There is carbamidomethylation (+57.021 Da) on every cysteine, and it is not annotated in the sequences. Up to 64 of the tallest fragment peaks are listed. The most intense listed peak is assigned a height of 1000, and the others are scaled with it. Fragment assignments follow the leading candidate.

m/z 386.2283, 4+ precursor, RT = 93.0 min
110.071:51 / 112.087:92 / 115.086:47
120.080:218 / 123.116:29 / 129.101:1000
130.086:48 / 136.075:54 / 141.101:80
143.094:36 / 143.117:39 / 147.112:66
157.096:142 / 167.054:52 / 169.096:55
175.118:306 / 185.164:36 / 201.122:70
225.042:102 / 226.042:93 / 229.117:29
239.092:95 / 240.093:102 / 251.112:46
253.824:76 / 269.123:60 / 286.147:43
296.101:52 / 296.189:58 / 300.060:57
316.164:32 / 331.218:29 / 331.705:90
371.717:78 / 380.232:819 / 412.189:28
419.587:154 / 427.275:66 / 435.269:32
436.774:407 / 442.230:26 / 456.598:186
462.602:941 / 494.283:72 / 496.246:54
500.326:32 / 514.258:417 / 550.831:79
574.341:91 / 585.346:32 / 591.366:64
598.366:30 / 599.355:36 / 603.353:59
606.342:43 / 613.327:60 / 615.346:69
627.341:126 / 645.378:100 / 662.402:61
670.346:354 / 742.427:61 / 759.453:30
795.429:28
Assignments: 112.087 immonium R-NH3 | 120.080 immonium F | 129.101 a2 | 141.101 int PA-CO | 157.096 b2 | 169.096 int PA | 175.118 y1 | 201.122 int VE-CO | 229.117 int VE | 253.824 y6^3 | 286.147 int ER | 296.189 y4^2 | 316.164 int PAF | 331.218 y2 | 331.705 y5^2 | 371.717 y6-NH3^2 | 380.232 y6^2 | 419.587 y10^3 | 427.275 y3-NH3 | 436.774 y7^2 | 456.598 b12^3 | 462.602 y11^3 | 494.283 y8^2 | 514.258 int ERLD | 550.831 y9^2 | 574.341 y4-NH3 | 585.346 int PAFLR | 591.366 y4 | 606.342 b11^2 | 645.378 y5-NH3 | 662.402 y5 | 670.346 b6 | 742.427 y6-NH3 | 759.453 y6
Putative IDs:
1. GVERLDIPAFLRR (0.99)
Modifications: none | Theoretical neutral mass: 1540.8838 Da | Share of listed intensity explained: 80% | Observed mass: 1540.884 Da | Stretches of unproven order: G1-V2, F10-L11

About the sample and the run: Protein cleavage by trypsin. Which instrument and fragmentation? Q Exactive Plus and HCD.